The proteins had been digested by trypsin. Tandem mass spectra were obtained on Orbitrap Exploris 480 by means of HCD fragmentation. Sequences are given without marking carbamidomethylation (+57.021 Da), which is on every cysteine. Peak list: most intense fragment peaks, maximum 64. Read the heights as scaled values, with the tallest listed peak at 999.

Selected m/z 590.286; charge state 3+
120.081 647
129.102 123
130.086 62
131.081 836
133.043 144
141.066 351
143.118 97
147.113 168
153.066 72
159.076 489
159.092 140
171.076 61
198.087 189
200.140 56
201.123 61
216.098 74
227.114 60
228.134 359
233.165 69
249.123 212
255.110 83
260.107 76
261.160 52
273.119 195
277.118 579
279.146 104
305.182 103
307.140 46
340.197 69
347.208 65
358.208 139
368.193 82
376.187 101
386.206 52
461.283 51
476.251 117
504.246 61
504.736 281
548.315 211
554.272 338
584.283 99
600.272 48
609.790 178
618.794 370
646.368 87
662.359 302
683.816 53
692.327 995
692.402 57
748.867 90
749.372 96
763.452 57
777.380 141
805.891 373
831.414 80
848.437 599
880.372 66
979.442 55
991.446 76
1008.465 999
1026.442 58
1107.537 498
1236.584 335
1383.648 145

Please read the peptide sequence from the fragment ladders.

For the precursor at m/z 590.286 in charge state 3+, the neutral mass is 1767.836 Da.

From the C-terminus, the y series, with water plus one proton (19.018) as its origin:
y1 147.113: +128.095 = K
y3 305.182: +158.069 = a gap that may be A + S, or G + T (this step gives no order)
y4 461.283: +156.101 = R
y5 548.315: +87.032 = S
y6 662.359: +114.044 = N
y7 848.437: +186.078 = W
y8 1008.465: +160.028 = C(+57.02)
y9 1107.537: +99.072 = V
y10 1236.584: +129.047 = E
y11 1383.648: +147.064 = F
Gap from the last y ion to MH+: 385.20 = a gap that this step does not resolve

From the N-terminus, the b series, with one proton (1.007) as its origin:
b2 159.076: +158.069 = a gap that may be A + S, or G + T (this step gives no order)
b3 216.098: +57.022 = G
b4 273.119: +57.021 = G
b5 386.206: +113.087 = L/I

The steps fix {158.069}GGLFEVCWNSR{158.069}K, where a mass stands for residues that they leave open. L = Leu or Ile.

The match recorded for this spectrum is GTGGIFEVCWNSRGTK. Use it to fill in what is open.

158.069 = GT (calculated 158.069)
158.069 = GT (calculated 158.069)
Peptide mass: 1767.836 Da (calculated).

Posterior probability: 99%
What each peak is:
ion	m/z
immonium F	120.081
y1-H2O	129.102
y1-NH3	130.086
a2	131.081
immonium C(cam)	133.043
b2-H2O	141.066
y1	147.113
b2	159.076
immonium W	159.092
b3-H2O	198.087
b3	216.098
internal GGI	228.134
internal IF-CO	233.165
internal FE-CO	249.123
b4-H2O	255.110
internal VC	260.107
internal IF	261.160
b4	273.119
internal FE	277.118
y3	305.182
a5	358.208
b5-H2O	368.193
internal FEV	376.187
b5	386.206
y4	461.283
y8 2+	504.736
y5	548.315
y9 2+	554.272
precursor-H2O 3+	584.283
y10-H2O 2+	609.790
y10 2+	618.794
y6	662.359
y11-NH3 2+	683.816
y11 2+	692.327
y12 2+	748.867
y12 2+ M+1	749.372
y13 2+	777.380
y14 2+	805.891
y7-NH3	831.414
y7	848.437
y8-NH3	991.446
y8	1008.465
y9	1107.537
y10	1236.584
y11	1383.648